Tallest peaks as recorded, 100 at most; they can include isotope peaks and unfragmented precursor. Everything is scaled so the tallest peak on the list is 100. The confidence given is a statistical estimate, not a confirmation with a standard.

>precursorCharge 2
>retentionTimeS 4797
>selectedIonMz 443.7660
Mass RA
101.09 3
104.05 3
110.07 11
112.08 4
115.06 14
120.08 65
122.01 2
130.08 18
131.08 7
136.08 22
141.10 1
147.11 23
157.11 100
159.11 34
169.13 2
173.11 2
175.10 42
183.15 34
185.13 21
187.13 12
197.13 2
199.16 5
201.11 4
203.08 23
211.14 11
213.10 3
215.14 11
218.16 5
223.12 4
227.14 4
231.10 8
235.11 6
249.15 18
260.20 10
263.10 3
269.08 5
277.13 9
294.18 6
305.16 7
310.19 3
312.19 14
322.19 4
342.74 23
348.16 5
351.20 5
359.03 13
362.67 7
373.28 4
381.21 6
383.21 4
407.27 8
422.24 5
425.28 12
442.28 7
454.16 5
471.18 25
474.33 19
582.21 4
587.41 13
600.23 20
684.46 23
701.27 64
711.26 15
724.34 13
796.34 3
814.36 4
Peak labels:
| m/z | ion |
|---|---|
| 147.11 | y1 |
| 260.20 | y2 |
| 373.28 | y3 |
| 474.33 | y4 |
| 587.41 | y5 |
| 684.46 | y6 |
| 342.74 | y6++ |
Putative peptide: SDPITLLK
Assignment confidence: fairly confident, 90%
Next best: none
Modifications: none | Molecular formula: C40H71N9O13 | Error: +0.4 ppm | Intensity explained: 13% | Bond coverage: 6 of 7 | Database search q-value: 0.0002 | Source protein: Pyruvate dehydrogenase E1 component subunit alpha (PDHA2, A0A1D5PEH3)

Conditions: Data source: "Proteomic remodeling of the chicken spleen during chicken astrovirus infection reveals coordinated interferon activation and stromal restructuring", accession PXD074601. The sample was sourced from Gallus gallus. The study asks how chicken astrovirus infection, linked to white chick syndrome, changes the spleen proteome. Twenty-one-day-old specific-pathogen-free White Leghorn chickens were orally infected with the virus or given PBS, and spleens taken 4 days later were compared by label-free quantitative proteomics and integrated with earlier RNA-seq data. Sample conditions: strain: specific-pathogen-free White Leghorn; material: spleen; time: 4 days post-infection. Enzyme used for proteolysis: trypsin. Source instrument: Q Exactive.